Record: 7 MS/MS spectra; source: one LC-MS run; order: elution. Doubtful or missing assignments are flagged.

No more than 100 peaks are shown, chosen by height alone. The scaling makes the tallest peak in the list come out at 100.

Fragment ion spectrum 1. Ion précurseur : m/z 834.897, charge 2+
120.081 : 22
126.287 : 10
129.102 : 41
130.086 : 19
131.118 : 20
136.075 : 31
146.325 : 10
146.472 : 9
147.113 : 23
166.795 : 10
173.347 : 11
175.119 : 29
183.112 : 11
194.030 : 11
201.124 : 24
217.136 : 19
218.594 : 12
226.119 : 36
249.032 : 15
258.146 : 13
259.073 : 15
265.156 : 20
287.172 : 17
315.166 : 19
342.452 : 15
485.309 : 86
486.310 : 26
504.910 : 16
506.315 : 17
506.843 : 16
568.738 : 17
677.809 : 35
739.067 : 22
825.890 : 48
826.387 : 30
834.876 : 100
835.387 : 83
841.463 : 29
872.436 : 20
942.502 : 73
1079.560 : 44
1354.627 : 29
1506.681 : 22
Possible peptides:
* GGSIC(+57.02)DHTTSFAFIR - 0.90
Monoisotopic mass: 1667.7726 Da
Cleavages seen: 6 of 14
Neutral mass: 1667.779 Da
Assigned peaks:
175.12 → y1+
506.32 → y4+
841.46 → y7+
942.50 → y8+
1079.56 → y9+
1354.63 → y11+
677.81 → y11++
315.17 → b4+
287.17 → a4+
825.89 → precursor-H2O++
258.15 → int(GSI)
120.08 → imm F
826.39 → precursor-H2O++ isotope

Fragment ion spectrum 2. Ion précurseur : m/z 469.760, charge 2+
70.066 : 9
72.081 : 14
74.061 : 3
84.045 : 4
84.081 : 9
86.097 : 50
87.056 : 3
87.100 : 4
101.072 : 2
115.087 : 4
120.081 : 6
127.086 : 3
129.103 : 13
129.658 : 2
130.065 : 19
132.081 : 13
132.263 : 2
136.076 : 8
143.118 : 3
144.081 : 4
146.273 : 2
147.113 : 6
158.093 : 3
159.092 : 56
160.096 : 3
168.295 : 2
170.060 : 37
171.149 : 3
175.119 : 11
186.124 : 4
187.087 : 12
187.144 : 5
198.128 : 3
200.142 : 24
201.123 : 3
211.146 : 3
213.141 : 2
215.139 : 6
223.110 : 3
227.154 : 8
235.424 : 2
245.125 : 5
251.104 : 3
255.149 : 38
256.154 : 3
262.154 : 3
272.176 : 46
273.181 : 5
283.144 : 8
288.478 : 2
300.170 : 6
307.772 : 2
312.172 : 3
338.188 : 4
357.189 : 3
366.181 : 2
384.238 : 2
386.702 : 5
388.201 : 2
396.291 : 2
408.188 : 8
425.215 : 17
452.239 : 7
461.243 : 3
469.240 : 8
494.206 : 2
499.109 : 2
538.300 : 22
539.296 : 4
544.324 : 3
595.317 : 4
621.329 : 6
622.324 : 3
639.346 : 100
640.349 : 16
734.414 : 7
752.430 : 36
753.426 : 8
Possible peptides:
* WLTLYSR - 0.99
Monoisotopic mass: 937.5022 Da
Cleavages seen: 6 of 6
Neutral mass: 937.505 Da
Assigned peaks:
175.12 → y1+
262.15 → y2+
425.22 → y3+
538.30 → y4+
639.35 → y5+
752.43 → y6+
300.17 → b2+
158.09 → y1-NH3+
245.13 → y2-NH3+
408.19 → y3-NH3+
622.32 → y5-NH3+
734.41 → y6-H2O+
272.18 → a2+
461.24 → precursor-NH3++
187.14 → int(LT-CO)
215.14 → int(LT)
223.11 → int(YS-CO)
251.10 → int(YS)
74.06 → imm T
86.10 → imm L/I
136.08 → imm Y
159.09 → imm W
87.10 → imm L/I isotope
160.10 → imm W isotope
273.18 → a2+ isotope
640.35 → y5+ isotope

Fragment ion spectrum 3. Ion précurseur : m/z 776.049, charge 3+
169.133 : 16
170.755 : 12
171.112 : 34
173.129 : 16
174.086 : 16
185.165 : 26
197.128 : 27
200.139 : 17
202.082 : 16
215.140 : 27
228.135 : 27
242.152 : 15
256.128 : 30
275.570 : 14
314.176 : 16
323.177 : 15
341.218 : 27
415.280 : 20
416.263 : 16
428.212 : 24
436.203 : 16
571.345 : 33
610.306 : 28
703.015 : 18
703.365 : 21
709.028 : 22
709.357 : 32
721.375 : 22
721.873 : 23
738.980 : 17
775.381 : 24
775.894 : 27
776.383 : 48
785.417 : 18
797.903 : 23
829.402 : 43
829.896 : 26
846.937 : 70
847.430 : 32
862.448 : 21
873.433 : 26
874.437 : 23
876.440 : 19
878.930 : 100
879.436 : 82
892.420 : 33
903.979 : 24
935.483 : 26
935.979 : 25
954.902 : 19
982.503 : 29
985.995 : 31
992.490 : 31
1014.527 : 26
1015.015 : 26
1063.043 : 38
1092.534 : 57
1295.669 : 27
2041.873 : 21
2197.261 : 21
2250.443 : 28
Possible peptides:
* NSPGTIVTDM(+15.99)PVYRGEEFGLK - 0.90
Monoisotopic mass: 2325.1311 Da
Cleavages seen: 7 of 20
Neutral mass: 2325.125 Da
Assigned peaks:
935.48 → y8+
721.38 → y12++
829.40 → y14++
878.93 → y15++
986.00 → y17++
1014.53 → y18++
1063.04 → y19++
709.03 → y19+++
202.08 → b2+
846.94 → y15-CH4SO++
174.09 → a2+
256.13 → int(PGT)
709.36 → y19+++ isotope
721.87 → y12++ isotope
829.90 → y14++ isotope
879.44 → y15++ isotope

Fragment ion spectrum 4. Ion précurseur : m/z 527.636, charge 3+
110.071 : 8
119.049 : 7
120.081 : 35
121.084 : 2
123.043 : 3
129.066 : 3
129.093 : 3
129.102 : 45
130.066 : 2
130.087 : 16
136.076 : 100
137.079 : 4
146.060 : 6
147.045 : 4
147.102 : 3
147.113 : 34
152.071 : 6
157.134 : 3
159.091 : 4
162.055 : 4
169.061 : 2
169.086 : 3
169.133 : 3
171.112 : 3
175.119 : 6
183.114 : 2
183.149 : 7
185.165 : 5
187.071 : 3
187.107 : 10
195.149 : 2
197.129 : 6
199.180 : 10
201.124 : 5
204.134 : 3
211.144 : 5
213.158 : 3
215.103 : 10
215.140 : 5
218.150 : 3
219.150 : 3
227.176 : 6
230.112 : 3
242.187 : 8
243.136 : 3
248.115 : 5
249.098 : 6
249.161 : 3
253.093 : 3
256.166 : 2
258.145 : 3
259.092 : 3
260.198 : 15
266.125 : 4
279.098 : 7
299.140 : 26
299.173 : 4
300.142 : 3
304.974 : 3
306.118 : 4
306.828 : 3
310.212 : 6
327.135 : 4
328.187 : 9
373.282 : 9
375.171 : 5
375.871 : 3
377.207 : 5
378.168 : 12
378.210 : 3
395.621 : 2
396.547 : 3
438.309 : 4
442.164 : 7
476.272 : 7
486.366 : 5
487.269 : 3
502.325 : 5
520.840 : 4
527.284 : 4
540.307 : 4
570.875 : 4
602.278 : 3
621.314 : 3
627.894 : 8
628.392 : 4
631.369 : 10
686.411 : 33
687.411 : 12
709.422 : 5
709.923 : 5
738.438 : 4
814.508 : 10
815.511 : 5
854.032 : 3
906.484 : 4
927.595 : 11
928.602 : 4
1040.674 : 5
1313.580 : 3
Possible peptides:
* YYDVILKPIVTEK - 0.99
Monoisotopic mass: 1579.8861 Da
Cleavages seen: 10 of 12
Neutral mass: 1579.886 Da
Assigned peaks:
147.11 → y1+
377.21 → y3+
476.27 → y4+
686.41 → y6+
814.51 → y7+
927.60 → y8+
1040.67 → y9+
520.84 → y9++
627.89 → y11++
709.42 → y12++
327.14 → b2+
442.16 → b3+
129.10 → y1-H2O+
130.09 → y1-NH3+
258.15 → y2-H2O+
130.07 → y2-NH3++
299.14 → a2+
310.21 → int(PIV)
328.19 → int(DVI)
378.17 → int(YDV)
438.31 → int(KPIV)
540.31 → int(PIVTE)
136.08 → imm Y
137.08 → imm Y isotope
300.14 → a2+ isotope
628.39 → y11++ isotope
687.41 → y6+ isotope
709.92 → y12++ isotope
815.51 → y7+ isotope
928.60 → y8+ isotope

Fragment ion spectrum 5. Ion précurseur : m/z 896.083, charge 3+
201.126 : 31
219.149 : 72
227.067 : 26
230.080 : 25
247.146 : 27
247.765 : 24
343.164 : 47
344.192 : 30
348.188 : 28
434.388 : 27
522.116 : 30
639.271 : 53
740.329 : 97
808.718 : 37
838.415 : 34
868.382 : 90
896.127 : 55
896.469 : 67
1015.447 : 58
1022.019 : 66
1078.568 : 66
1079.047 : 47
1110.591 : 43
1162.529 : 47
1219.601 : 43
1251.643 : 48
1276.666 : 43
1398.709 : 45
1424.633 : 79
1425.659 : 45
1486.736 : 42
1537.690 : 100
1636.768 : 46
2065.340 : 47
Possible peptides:
* FVC(+57.02)ASNENKVLFDFFQTGEYDR - 0.90
Monoisotopic mass: 2685.2170 Da
Cleavages seen: 9 of 21
Neutral mass: 2685.227 Da
Assigned peaks:
639.27 → y5+
740.33 → y6+
868.38 → y7+
1015.45 → y8+
1162.53 → y9+
1424.63 → y11+
1537.69 → y12+
1636.77 → y13+
247.15 → b2+
219.15 → a2+

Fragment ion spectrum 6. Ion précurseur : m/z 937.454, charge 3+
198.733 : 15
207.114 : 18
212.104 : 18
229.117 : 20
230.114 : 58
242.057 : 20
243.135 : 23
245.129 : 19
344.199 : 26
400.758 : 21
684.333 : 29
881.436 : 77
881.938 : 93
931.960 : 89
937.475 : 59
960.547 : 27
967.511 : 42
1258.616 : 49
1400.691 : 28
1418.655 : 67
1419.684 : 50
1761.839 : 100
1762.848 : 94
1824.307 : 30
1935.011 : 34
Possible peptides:
* TAGLETEVFTPFVC(+57.02)GSFTELFSKDK - 0.90
Monoisotopic mass: 2809.3520 Da
Cleavages seen: 6 of 24
Neutral mass: 2809.340 Da
Assigned peaks:
967.51 → y8+
1258.62 → y11+
1418.66 → y12+
1761.84 → y15+
881.44 → y15++
931.96 → y16++
230.11 → b3+
212.10 → b3-H2O+
684.33 → b7-H2O+
229.12 → int(EV)
243.14 → int(LE)
245.13 → int(PF)
344.20 → int(PFV)
881.94 → y15++ isotope
1762.85 → y15+ isotope

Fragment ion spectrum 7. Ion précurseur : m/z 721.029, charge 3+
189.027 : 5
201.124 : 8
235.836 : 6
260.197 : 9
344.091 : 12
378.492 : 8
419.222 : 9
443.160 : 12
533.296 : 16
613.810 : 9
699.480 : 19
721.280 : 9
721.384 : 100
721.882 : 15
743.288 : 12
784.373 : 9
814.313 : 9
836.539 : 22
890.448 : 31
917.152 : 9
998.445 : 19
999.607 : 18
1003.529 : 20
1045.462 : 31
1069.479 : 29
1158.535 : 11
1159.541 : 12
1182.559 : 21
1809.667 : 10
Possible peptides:
* GYEHTTIQDIIDELGDLTK - 0.60
* none of these - 0.40
Neutral mass: 2160.065 Da
Assigned peaks:
533.30 → y5+
890.45 → y8+
1003.53 → y9+
1045.46 → b9+
1158.54 → b10+
784.37 → b7-H2O+
1159.54 → b10+ isotope

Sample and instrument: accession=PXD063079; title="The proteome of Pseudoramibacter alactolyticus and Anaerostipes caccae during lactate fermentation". Species listed for the study: Anaerostipes caccae and Pseudoramibacter alactolyticus. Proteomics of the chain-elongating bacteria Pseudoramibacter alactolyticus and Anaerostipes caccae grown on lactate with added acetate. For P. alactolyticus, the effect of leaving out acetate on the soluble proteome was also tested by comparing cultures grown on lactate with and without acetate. Experimental condition: material: cells; time: mid-exponential phase. Protease used: trypsin. These are HCD spectra acquired on Q Exactive.